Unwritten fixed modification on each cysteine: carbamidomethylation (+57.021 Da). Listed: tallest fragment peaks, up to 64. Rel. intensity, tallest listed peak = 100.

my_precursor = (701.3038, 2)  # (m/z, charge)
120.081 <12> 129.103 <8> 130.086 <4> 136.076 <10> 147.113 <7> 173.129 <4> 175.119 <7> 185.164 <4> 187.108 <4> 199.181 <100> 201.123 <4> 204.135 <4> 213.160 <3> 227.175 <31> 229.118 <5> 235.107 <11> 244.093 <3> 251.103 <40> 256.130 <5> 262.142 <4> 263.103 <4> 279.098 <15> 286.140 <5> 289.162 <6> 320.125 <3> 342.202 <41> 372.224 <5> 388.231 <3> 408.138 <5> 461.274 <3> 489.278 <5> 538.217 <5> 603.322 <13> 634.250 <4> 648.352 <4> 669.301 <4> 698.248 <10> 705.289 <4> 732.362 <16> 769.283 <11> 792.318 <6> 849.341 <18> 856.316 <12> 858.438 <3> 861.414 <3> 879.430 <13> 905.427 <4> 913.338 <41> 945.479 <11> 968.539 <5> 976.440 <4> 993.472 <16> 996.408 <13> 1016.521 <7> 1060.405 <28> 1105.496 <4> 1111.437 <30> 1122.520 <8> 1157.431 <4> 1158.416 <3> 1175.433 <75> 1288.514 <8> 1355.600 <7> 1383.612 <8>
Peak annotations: y1 +K = 147.113; y2 +D = 262.142; y4 +M(ox)E = 538.217; y5 +C = 698.248; y6 +A = 769.283; y7 +S = 856.316; y8 +G = 913.338; y9 +F = 1060.405; y10 +D = 1175.433; y11 +I = 1288.514; b2 +II = 227.175; b3 +D = 342.202; y1-H2O = 129.103; y1-NH3 = 130.086; y5-CH4SO = 634.250; y6-CH4SO = 705.289; y7-CH4SO = 792.318; y8-CH4SO = 849.341; y9-CH4SO = 996.408; y10-CH4SO = 1111.437; y10-H2O = 1157.431; y10-NH3 = 1158.416; a2 = 199.181; parent-CH4SO^2+ = 669.301; internal ID-CO = 201.123; internal ID = 229.118; internal DF-CO = 235.107; internal DF = 263.103; internal DFG = 320.125; Imm-F = 120.081
Best match: IIDFGSACM(ox)EDK
Reliability: 0.99
Monoisotopic mass: 1400.5952 Da | Cleavages seen: 10 of 11 | Residues whose order the peaks leave open: M9-E10

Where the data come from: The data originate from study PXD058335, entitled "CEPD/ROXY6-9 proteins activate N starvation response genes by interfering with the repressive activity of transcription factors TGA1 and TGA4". The analysed material came from Arabidopsis thaliana. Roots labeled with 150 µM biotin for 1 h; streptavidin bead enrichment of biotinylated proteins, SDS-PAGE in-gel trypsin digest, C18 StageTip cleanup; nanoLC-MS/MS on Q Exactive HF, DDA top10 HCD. The sample: strain: Col-0; material: root; treatment: biotin 150 µM, 1 h; extract: streptavidin pull-down of biotinylated proteins. Digestion: trypsin. Instrument used: Q Exactive HF. Fragment m/z values are singly charged equivalents where a charge could be assigned, and as recorded otherwise.